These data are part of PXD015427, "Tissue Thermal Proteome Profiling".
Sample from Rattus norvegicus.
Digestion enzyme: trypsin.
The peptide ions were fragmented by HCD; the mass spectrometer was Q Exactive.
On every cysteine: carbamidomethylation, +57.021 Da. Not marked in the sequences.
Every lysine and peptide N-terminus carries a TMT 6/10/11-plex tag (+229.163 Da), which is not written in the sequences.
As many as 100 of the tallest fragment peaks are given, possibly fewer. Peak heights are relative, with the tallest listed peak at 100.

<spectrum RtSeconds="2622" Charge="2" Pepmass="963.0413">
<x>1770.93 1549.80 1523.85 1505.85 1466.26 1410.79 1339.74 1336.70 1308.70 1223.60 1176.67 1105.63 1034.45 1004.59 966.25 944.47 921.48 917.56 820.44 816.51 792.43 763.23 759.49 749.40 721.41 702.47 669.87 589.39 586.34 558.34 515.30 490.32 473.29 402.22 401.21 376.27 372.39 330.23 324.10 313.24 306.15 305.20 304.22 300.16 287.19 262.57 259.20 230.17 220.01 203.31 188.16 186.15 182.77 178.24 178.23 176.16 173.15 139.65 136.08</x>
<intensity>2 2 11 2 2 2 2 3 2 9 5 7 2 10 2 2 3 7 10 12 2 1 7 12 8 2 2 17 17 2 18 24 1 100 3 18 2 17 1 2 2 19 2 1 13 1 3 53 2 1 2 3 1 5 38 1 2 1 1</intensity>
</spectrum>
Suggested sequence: GN[Deamidated]LAYATSTGGIVNK (very high)
Mods: deamidation on N2 | Molecular formula: C79[13C]8H143N19[15N]2O27 | Calculated monoisotopic mass: 1924.0671 Da | Explained intensity: 77% | Backbone bonds with an ion: 14 of 14 | Organism: Rattus norvegicus | Observed mass: 1924.068 Da | Order not shown by the fragments: none
Matched peaks: 376.27 is y1 +K, 490.32 is y2 +N, 589.39 is y3 +V, 702.47 is y4 +I, 759.49 is y5 +G, 816.51 is y6 +G, 917.56 is y7 +T, 1004.59 is y8 +S, 1105.63 is y9 +T, 1176.67 is y10 +A, 1339.74 is y11 +Y, 1410.79 is y12 +A, 1523.85 is y13 +L, 287.19 is b1 +G, 402.22 is b2 +N[Deamidated], 515.30 is b3 +L, 586.34 is b4 +A, 749.40 is b5 +Y, 820.44 is b6 +A, 921.48 is b7 +T, 1223.60 is b11, 1336.70 is b12 +I, 1549.80 is b14 +VN, 473.29 is y2-17, 1505.85 is y13-18, 259.20 is a1, 558.34 is a4, 721.41 is a5, 1308.70 is a12, 300.16 is int(N[Deamidated]LA), 306.15 is int(AYA), 136.08 is imm(Y), 230.17 is cleaved tag